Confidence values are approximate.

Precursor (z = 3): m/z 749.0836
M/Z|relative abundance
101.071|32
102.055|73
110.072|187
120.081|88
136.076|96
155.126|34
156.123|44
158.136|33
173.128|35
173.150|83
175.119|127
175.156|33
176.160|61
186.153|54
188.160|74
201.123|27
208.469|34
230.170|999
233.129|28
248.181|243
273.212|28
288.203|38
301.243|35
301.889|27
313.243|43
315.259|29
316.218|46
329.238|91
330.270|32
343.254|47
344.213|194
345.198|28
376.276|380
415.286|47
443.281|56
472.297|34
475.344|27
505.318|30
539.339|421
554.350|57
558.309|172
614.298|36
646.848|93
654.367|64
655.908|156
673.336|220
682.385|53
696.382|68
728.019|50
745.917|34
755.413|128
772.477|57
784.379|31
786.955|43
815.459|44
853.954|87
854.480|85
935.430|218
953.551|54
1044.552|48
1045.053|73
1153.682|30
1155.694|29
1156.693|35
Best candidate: (tmt)-NVDDFDK(tmt)VVTDYK(tmt), secure
PTMs: a TMT 6/10/11-plex tag on the N-terminus, a TMT 6/10/11-plex tag on K7 and a TMT 6/10/11-plex tag on K13 | Chemical formula: C93[13C]12H164N19[15N]3O31 | Monoisotopic mass: 2244.2246 Da | Matched intensity: 64% | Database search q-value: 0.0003 | Protein match: Coiled-coil domain-containing protein 141 (Ccdc141, E9Q8Q6) | Protein's organism: Mus musculus | Neutral mass: 2244.229 Da | Order not fixed by the main ion series: F5-D6
Matched peaks: 376.28 -> y1 | 539.34 -> y2 | 654.37 -> y3 | 755.41 -> y4 | 854.48 -> y5 | 953.55 -> y6 | 655.91 -> y7++ | 786.96 -> y9++ | 344.21 -> b1 | 443.28 -> b2 | 558.31 -> b3 | 673.34 -> b4 | 935.43 -> b6 | 646.85 -> b7++ | 696.38 -> b8++ | 745.92 -> b9++ | 853.95 -> b11++ | 316.22 -> a1 | 415.29 -> a2 | 173.13 -> internal-VT-CO | 201.12 -> internal-VT | 120.08 -> F immonium | 136.08 -> Y immonium | 230.17 -> tag ion

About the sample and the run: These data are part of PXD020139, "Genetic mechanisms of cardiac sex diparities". The analysed material came from Mus musculus. Recorded for this sample: material: heart; mixed conditions: sexes and strains or genotypes in one TMT set; fraction: 3. The protease used was trypsin. Precursors were fragmented using HCD; instrument: Q Exactive HF.